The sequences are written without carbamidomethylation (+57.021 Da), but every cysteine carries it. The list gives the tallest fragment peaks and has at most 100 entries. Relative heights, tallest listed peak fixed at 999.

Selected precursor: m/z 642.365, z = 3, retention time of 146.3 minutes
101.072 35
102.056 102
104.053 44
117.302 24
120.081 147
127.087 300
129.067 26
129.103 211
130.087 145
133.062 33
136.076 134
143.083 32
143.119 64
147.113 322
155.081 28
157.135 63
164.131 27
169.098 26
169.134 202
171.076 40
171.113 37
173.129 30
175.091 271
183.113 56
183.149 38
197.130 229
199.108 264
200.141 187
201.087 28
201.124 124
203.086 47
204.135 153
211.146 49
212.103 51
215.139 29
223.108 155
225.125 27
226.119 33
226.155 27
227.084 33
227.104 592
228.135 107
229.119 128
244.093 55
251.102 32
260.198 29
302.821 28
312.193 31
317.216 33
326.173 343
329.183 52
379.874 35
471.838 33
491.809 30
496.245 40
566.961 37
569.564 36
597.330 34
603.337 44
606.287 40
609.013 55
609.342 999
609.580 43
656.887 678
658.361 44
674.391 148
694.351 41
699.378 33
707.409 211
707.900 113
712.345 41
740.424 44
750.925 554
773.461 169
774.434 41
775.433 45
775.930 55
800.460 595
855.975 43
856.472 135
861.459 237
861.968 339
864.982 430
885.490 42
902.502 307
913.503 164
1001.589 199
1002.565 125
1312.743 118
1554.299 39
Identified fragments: 102.056 -> imm E; 129.103 -> y1-H2O; 130.087 -> y1-NH3; 143.119 -> internal LG-CO; 147.113 -> y1; 169.134 -> a2; 171.113 -> internal LG; 197.130 -> b2; 199.108 -> internal TP; 200.141 -> internal NL-CO; 201.124 -> internal Q[+0.9840]V-CO; 204.135 -> y2; 215.139 -> internal TL; 227.104 -> internal PQ[+0.9840]; 228.135 -> internal NL; 229.119 -> internal Q[+0.9840]V; 312.193 -> internal PTL; 317.216 -> y3; 326.173 -> b3; 329.183 -> y6-NH3++; 609.342 -> y17+++; 656.887 -> y12++; 674.391 -> y6; 707.409 -> y13++; 750.925 -> y14++; 773.461 -> y7; 800.460 -> y15++; 855.975 -> y16-H2O++; 856.472 -> y16-NH3++; 861.459 -> b16++; 861.968 -> b16++ isotope; 864.982 -> y16++; 885.490 -> y8-NH3; 902.502 -> y8; 913.503 -> y17++; 1001.589 -> y9; 1312.743 -> y12
Suggested sequence: VPQ[+0.9840]VSTPTLVEVSRNLGK
Confidence: confident, 99%
PTMs: deamidation on Q3
Elemental formula: C84H145N23O28
Theoretical neutral mass: 1924.0629 Da
Backbone bonds with an ion: 13 of 17
From protein: Albumin (ALB, P02768)
Precursor neutral mass: 1924.073 Da

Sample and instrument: Species: Homo sapiens. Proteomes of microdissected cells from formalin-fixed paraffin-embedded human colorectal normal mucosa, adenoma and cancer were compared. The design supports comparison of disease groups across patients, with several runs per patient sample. Conditions of this sample: material: colorectal tissue, microdissected cells (FFPE); clinical group: adenoma. The digesting enzyme was trypsin. Fragmented by HCD.